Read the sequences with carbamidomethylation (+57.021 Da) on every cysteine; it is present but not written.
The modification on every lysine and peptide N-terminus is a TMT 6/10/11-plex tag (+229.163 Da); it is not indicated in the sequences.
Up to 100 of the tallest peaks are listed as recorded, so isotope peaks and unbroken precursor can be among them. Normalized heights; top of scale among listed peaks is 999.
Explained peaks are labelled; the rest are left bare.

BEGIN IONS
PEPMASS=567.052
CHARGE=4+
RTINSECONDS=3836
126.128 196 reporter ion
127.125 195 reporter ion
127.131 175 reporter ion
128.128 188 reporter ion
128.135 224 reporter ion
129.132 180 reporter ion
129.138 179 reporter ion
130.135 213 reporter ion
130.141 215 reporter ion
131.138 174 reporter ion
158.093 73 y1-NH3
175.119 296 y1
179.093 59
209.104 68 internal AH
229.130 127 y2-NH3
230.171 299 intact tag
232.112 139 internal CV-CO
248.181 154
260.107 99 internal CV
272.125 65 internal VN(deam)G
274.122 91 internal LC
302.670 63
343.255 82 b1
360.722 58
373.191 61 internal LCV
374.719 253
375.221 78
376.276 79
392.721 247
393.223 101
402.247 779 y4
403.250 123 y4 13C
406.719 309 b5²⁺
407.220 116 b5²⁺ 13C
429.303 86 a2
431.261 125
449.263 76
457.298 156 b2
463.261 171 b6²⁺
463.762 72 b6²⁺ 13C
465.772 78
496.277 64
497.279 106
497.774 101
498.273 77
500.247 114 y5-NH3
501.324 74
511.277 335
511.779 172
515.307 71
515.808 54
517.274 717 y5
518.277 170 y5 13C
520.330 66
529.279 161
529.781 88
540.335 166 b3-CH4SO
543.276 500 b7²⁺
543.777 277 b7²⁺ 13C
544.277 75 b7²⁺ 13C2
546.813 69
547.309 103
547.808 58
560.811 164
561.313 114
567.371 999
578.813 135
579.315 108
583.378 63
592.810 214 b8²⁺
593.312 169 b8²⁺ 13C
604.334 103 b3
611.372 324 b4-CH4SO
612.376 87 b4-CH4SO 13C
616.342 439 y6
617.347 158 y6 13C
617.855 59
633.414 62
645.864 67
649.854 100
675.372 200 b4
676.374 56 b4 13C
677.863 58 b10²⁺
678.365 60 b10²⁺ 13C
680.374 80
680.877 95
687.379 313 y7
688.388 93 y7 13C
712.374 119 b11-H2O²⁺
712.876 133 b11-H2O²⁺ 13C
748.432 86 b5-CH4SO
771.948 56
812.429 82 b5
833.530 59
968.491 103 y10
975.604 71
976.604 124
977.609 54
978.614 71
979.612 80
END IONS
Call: INM(ox)AHLCVIGSHAVN(deam)GVAR - confident, 99%
PTMs: oxidation on M3 and deamidation on N15
Elemental formula: C93[13C]4H162N29[15N]O28S2
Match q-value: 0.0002
From protein: Glycogen phosphorylase, brain form (Pygb, Q8CI94)

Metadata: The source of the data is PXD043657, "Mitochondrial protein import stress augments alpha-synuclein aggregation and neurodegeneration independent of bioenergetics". Sample: Mus musculus. The sample: material: spinal cord, Triton X-100 insoluble fraction; extract: 0.5% Triton X-100 insoluble fraction. Cleaved with trypsin. Data were collected on Orbitrap Fusion Lumos.